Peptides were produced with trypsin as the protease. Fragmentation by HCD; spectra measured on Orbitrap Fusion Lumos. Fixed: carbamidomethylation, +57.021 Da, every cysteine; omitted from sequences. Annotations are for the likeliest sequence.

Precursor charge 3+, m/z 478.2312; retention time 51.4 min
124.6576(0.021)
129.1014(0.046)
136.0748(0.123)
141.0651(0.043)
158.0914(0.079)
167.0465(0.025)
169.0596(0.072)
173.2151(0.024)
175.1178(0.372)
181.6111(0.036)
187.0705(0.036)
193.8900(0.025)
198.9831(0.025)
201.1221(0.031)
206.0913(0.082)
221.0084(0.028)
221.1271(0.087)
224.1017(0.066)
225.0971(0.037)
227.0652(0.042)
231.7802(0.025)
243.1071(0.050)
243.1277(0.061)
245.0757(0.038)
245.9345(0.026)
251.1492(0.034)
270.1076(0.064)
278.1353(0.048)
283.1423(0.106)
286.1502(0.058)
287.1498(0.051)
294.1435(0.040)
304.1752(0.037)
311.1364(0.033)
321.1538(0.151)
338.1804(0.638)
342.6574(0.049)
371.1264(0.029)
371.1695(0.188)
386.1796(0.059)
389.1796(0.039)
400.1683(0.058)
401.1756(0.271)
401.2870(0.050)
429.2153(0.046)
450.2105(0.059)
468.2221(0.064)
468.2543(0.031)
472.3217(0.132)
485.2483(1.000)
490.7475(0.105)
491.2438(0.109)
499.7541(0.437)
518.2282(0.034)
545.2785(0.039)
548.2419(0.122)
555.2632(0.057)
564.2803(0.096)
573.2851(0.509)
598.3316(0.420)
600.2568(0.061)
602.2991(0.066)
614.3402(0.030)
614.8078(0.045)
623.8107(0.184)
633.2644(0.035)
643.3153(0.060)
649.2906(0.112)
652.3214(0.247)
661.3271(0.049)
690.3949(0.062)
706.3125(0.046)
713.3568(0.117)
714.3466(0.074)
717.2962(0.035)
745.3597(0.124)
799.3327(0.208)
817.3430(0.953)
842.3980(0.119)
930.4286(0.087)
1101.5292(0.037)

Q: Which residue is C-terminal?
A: Arginine (R).

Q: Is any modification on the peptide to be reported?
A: The answer is no.

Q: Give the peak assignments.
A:
175.1178 → y(1) +R
338.1804 → y(2) +Y
485.2483 → y(3) +F
243.1277 → y(3)++
598.3316 → y(4) +L
713.3568 → y(5) +D
842.3980 → y(6) +E
499.7541 → y(7)++ +R
573.2851 → y(8)++ +F
623.8107 → y(9)++ +T
652.3214 → y(10)++ +G
187.0705 → b(2) +EG
158.0914 → y(1)-NH3
321.1538 → y(2)-NH3
468.2221 → y(3)-NH3
490.7475 → y(7)-H2O++
491.2438 → y(7)-NH3++
564.2803 → y(8)-H2O++
614.8078 → y(9)-H2O++
643.3153 → y(10)-H2O++
169.0596 → b(2)-H2O
270.1076 → b(3)-H2O
817.3430 → b(7)-H2O
930.4286 → b(8)-H2O
227.0652 → int. ED-H2O
245.0757 → int. ED
283.1423 → int. FY-CO
286.1502 → int. RE
304.1752 → int. FR
311.1364 → int. FY
401.1756 → int. RED
548.2419 → int. FRED
136.0748 → imm Y

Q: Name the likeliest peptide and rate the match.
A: EGTFREDLFYR
Posterior probability: 0.99

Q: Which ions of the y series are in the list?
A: y1, y2, y3, y4, y5, y6, y7, y8, y9 and y10.

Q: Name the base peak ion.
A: At m/z 485.2483: y(3), corresponding to the last 3 residues (FYR), charge 1+.

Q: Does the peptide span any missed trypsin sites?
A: n = 1; after R5.

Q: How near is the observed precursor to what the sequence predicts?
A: Since the calculated m/z is 478.2334, the error works out to -4.5 ppm.